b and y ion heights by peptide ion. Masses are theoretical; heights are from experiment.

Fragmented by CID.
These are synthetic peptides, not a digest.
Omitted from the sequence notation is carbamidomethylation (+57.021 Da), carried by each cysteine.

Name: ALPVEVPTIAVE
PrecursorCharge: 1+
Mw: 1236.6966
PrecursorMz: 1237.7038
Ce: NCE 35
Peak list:
{510.292, 300} b5; {609.361, 1899} b6; {629.350, 5098} y6;
{706.413, 300} b7; {728.419, 400} y7; {807.461, 1100} b8;
{857.461, 300} y8; {920.545, 10000} b9; {991.582, 4900} b10;
{1053.583, 3201} y10; {1090.651, 6699} b11
//

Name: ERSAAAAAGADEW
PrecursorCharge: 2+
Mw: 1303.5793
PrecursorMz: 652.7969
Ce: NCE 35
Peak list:
{205.097, 1400} y1; {286.151, 400} b2; {334.140, 800} y2;
{364.688, 100} b8++; {373.183, 2200} b3; {393.199, 400} b9++;
{428.717, 300} b10++; {444.220, 4199} b4; {449.167, 1500} y3;
{486.231, 1400} b11++; {515.257, 5698} b5; {520.204, 900} y4;
{550.752, 5000} b12++; {577.225, 5400} y5; {586.294, 6401} b6;
{588.276, 100} y12++; {657.331, 1600} b7; {719.299, 4800} y7;
{728.369, 10000} b8; {785.390, 1801} b9; {790.337, 2600} y8;
{856.427, 5601} b10; {861.374, 900} y9; {932.411, 200} y10;
{971.454, 3301} b11; {1019.443, 700} y11; {1100.497, 7002} b12
//

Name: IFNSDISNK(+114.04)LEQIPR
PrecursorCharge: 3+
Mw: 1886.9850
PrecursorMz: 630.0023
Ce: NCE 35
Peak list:
{261.160, 1400} b2; {272.172, 1899} y2; {375.203, 400} b3;
{378.224, 200} y6++; {385.256, 1000} y3; {462.235, 200} b4;
{499.293, 600} y7++; {513.314, 2200} y4; {556.315, 600} y8++;
{567.283, 900} b9++; {577.262, 900} b5; {599.831, 2300} y9++;
{623.825, 200} b10++; {642.357, 2400} y5; {656.373, 1200} y10++;
{688.346, 800} b11++; {690.346, 1000} b6; {713.886, 1300} y11++;
{752.376, 600} b12++; {755.441, 1300} y6; {757.402, 2900} y12++;
{777.378, 300} b7; {808.918, 700} b13++; {814.424, 10000} y13++;
{857.444, 200} b14++; {887.958, 1600} y14++; {891.421, 200} b8;
{1133.559, 100} b9; {1246.643, 100} b10
//

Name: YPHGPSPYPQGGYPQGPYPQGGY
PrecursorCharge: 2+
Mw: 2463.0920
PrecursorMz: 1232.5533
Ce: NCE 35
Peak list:
{521.235, 3601} y5; {639.289, 500} b6; {684.299, 300} y6;
{736.341, 100} b7; {781.352, 900} y7; {838.373, 2900} y8;
{890.908, 300} b17++; {899.405, 2400} b8; {966.432, 500} y9;
{972.439, 900} b18++; {1020.966, 200} b19++; {1063.484, 10000} y10;
{1084.995, 3401} b20++; {1102.495, 300} y21++; {1113.506, 1500} b21++;
{1124.516, 1000} b10; {1142.016, 2200} b22++; {1151.022, 500} y22++;
{1181.537, 500} b11; {1238.559, 300} b12; {1283.569, 200} y12;
{1340.591, 500} y13; {1401.622, 8501} b13; {1498.675, 300} b14;
{1565.702, 2000} y15; {1626.734, 2700} b15; {1683.755, 1801} b16;
{1780.808, 200} b17; {1825.818, 300} y17; {1943.871, 2900} b18
//

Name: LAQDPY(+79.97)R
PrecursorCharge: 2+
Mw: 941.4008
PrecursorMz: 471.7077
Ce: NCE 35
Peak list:
{185.128, 1100} b2; {313.187, 1600} b3; {379.647, 10000} y5++;
{415.166, 1400} y6++; {418.149, 200} y2; {428.214, 3201} b4;
{515.201, 5498} y3; {630.228, 6401} y4; {758.287, 1300} y5;
{829.324, 600} y6
//

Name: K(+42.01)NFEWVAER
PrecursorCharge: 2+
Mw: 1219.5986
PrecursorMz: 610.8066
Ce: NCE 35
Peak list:
{175.119, 300} y1; {285.156, 3701} b2; {304.162, 1600} y2;
{375.199, 7100} y3; {432.224, 3000} b3; {474.267, 5200} y4;
{525.754, 200} y8++; {561.267, 3101} b4; {660.346, 7202} y5;
{747.346, 1899} b5; {789.389, 5400} y6; {846.414, 2500} b6;
{917.452, 900} b7; {936.457, 10000} y7; {1046.494, 1100} b8;
{1050.500, 1000} y8
//